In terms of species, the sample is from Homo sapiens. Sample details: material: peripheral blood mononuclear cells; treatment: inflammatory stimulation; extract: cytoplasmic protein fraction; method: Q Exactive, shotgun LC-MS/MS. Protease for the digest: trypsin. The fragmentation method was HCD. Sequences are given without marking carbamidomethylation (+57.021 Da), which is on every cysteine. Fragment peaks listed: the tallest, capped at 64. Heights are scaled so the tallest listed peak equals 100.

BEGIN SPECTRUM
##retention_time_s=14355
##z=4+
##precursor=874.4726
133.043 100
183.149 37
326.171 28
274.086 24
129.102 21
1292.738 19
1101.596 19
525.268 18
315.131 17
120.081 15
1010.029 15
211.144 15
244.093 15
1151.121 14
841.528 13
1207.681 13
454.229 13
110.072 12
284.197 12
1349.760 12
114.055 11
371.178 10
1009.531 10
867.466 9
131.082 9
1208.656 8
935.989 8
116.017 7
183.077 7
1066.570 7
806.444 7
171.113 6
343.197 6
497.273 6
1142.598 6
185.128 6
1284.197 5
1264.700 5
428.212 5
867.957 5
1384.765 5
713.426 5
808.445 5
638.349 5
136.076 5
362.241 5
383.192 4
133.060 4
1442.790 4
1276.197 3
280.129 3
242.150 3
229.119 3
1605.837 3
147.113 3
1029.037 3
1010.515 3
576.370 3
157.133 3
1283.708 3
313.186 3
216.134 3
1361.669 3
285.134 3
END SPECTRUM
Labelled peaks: {"110.07": "imm(H)", "114.06": "b1+", "120.08": "imm(F)", "129.10": "y1-H2O+", "133.04": "imm(C(cam))", "136.08": "imm(Y)", "147.11": "y1+", "242.15": "AIG internal", "274.09": "b2+", "284.20": "IGL internal", "313.19": "QAI internal", "315.13": "DQA internal", "326.17": "PLD internal", "362.24": "y3+", "371.18": "CPL internal", "428.21": "LDQA internal", "454.23": "PLDQ internal", "525.27": "PLDQA internal", "576.37": "y5+", "638.35": "PLDQAI internal", "713.43": "y6+", "841.53": "y7+", "867.47": "y15++", "935.99": "y16++", "1009.53": "y17++", "1010.03": "y17++ isotope", "1101.60": "y19++", "1142.60": "y10+", "1151.12": "y20++", "1207.68": "y21++", "1283.71": "y23-H2O++", "1284.20": "y23-NH3++", "1292.74": "y23++", "1384.77": "y25++", "1442.79": "y13+", "1605.84": "y14+"}
Top candidate: [Acetyl]-ACPLDQAIGLLVAIFHKYSGREGDKHTLSKK (secure)
Chemical formula: C156H252N44O45S
Precursor mass error: +3.1 ppm
Matched intensity: 70%
Protein match: Protein S100-A6 (S100A6, P06703)
Location: 2-32
Species: Homo sapiens
Measured neutral mass: 3493.861 Da
Order not fixed by the main ion series: P3-Q6, A7-I8, G9-L10, A13-I14, S19-R21, E22-D24, T27-L28, S29-K30